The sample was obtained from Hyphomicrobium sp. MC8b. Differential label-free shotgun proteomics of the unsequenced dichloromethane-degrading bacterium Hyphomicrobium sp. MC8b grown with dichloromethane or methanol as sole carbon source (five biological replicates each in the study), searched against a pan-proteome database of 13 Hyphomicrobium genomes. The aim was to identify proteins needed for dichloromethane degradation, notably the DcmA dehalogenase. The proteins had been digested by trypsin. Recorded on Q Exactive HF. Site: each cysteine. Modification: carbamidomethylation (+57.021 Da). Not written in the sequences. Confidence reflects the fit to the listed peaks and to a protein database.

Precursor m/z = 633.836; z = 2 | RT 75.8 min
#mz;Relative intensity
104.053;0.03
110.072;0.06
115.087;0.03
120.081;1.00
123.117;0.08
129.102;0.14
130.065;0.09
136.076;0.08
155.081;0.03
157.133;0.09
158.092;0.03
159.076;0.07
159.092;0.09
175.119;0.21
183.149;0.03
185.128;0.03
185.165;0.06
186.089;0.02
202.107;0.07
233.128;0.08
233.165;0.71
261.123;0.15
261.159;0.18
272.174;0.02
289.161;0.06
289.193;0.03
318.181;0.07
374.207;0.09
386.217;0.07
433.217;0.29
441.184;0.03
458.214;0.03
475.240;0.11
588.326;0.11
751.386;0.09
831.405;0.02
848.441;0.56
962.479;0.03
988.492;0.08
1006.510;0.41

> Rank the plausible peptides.
FIGTPYLWGGR
Confidence: 0.99
Not ruled out: n/a

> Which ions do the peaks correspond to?
175.12	y1
289.16	y3
475.24	y4
588.33	y5
751.39	y6
848.44	y7
1006.51	y9
261.16	b2
318.18	b3
158.09	y1-NH3
458.21	y4-NH3
988.49	y9-H2O
233.17	a2
159.08	int(GT)
233.13	int(PY-CO)
261.12	int(PY)
374.21	int(PYL)
120.08	imm(F)
136.08	imm(Y)
159.09	imm(W)

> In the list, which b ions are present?
b2 and b3.

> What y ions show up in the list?
y1, y3, y4, y5, y6, y7 and y9.

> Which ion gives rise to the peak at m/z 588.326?
m/z 588.326 is due to y5, that is, the last 5 residues (LWGGR), charge 1+.